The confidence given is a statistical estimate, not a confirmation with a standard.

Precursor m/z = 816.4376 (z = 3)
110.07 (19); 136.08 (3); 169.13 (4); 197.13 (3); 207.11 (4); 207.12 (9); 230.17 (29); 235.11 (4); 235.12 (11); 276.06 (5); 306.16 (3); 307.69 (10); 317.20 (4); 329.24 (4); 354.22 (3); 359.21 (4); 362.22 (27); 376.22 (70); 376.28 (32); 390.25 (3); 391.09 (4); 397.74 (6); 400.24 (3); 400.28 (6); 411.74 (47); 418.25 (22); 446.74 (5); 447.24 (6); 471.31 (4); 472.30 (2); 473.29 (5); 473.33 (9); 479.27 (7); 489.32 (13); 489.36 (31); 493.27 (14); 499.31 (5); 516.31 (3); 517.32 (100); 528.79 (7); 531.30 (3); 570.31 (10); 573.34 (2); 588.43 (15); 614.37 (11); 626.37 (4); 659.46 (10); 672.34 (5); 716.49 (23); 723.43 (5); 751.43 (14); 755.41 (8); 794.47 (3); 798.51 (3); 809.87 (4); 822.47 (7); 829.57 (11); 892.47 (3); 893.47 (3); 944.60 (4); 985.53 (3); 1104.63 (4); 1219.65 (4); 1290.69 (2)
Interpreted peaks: imm. H (110.07); imm. Y (136.08); int(VP-CO) (169.13); int(VP) (197.13); int(AY-CO) (207.11); int(PH-CO) (207.12); tag ion (230.17); int(AY) (235.11); int(PH) (235.12); int(DC[+57.0215]) (276.06); int(PHA) (306.16); b1 (317.20); b5++ (376.22); y1 (376.28); a2 (390.25); int(DC[+57.0215]D) (391.09); b2-H2O (400.24); b6++ (411.74); b2 (418.25); a3 (489.32); y2 (489.36); b7++ (493.27); b3-H2O (499.31); b3 (517.32); b8++ (528.79); b9-H2O++ (570.31); y3 (588.43); b4 (614.37); y4 (659.46); b11++ (672.34); y5 (716.49); a5 (723.43); b5 (751.43); a6 (794.47); b13++ (809.87); b6 (822.47); y6 (829.57); y7 (944.60); b7 (985.53); y8 (1104.63); y9 (1219.65); y10 (1290.69)
Proposed peptides:
  [+229.1629]-STVPHAYATADC[+57.0215]DLGAVLK[+229.1629] (prob. 99%)
Chemical formula: C102[13C]8H177N25[15N]2O33S; Calculated monoisotopic mass: 2446.2932 Da; Precursor mass error: -0.9 ppm; Intensity explained: 82%; Bond coverage: 18 of 18; Precursor neutral mass: 2446.291 Da; Residues whose order the peaks leave open: none

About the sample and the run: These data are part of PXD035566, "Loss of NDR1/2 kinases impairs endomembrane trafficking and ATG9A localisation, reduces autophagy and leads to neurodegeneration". Species of origin: Mus musculus. The sample: strain: C57BL/6J background; material: hippocampus; time: postnatal day 20; extract: total proteome (phospho-enrichment flow-through), high-pH reversed-phase fraction; tmt mix: 5 control and 5 Ndr1/2 double knockout hippocampi; fraction: high-pH fraction 4. Proteins were digested with trypsin. The peptide ions were fragmented by HCD; the mass spectrometer was Orbitrap Eclipse.